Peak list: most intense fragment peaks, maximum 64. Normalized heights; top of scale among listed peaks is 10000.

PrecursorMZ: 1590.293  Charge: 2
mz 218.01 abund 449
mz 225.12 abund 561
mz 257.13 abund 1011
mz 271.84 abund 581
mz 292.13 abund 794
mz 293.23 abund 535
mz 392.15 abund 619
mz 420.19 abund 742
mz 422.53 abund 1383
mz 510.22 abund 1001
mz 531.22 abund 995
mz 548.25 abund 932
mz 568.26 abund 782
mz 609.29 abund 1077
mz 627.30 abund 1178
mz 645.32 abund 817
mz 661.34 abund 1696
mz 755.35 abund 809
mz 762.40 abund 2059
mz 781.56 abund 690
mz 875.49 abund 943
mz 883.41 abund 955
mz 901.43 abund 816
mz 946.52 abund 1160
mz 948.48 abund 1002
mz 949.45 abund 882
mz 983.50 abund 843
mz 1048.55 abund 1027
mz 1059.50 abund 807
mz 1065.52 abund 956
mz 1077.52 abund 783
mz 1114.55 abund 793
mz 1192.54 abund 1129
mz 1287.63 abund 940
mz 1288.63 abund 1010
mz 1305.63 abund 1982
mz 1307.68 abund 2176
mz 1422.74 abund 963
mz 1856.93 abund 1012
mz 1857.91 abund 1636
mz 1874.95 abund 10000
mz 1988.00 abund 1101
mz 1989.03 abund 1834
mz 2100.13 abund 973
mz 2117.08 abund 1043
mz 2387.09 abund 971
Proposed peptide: EVESTVQQYQIPGGLENPYTALTANDLTK (probable)
Molecular formula: C139H219N35O50 | Theoretical neutral mass: 3178.5670 Da | Matched intensity: 62% | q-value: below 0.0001 | Protein match: Alpha-actinin, sarcomeric (LOC103514051, A0A3Q0J343)
Annotation: internal-QQ 257.13; internal-QY 292.13; internal-QQY 420.19; internal-QQYQ 548.25; b6-H2O 627.30; b6 645.32; y6 661.34; b7-H2O 755.35; y7 762.40; y8 875.49; b8-H2O 883.41; b8 901.43; y9 946.52; b10 1192.54; b11-H2O 1287.63; b11-H2O iso1 1288.63; b11 1305.63; y12 1307.68; y18-H2O 1856.93; y18-NH3 1857.91; y18 1874.95; y19 1988.00

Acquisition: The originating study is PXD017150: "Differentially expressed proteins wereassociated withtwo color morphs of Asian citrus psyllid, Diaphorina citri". Taxonomy: Diaphorina citri. Protein cleavage by trypsin. For these measurements the instrument was Q Exactive.